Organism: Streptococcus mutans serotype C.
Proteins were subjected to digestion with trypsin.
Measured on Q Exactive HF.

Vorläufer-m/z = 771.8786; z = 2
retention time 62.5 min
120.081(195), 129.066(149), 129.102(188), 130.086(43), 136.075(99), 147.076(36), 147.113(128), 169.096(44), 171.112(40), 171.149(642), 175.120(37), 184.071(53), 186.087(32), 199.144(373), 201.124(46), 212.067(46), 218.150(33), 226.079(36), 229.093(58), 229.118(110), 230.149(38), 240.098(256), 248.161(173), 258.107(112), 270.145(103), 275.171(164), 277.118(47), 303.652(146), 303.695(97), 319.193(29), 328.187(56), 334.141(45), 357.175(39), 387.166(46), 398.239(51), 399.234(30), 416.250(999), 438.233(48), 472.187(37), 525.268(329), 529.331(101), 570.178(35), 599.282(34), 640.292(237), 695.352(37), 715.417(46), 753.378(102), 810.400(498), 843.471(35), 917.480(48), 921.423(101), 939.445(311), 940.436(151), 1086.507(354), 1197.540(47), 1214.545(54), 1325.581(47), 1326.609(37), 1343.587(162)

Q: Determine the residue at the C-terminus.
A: Residue: lysine (K).

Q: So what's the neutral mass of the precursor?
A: Applying (m/z − 1.00728) × 2 yields 1541.743 Da.

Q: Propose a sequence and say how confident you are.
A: NNQDDIQWIPATK [99%]

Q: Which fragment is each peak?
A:
147.113: y1
248.161: y2
319.193: y3
416.250: y4
529.331: y5
715.417: y6
843.471: y7
229.093: b2
129.102: y1-H2O
130.086: y1-NH3
230.149: y2-H2O
398.239: y4-H2O
212.067: b2-NH3
570.178: b5-NH3
270.145: internal-PAT
357.175: internal-DIQ
Another precursor seems to contribute: VVEQFEGLDSYGAK, charge 2, m/z 771.37; its peaks: b2 199.144, y2 218.150, y3 275.171, b3 328.187, y4 438.233, y5 525.268, y6 640.292, y7 753.378, y8 810.400, y9 939.445, y10 1086.507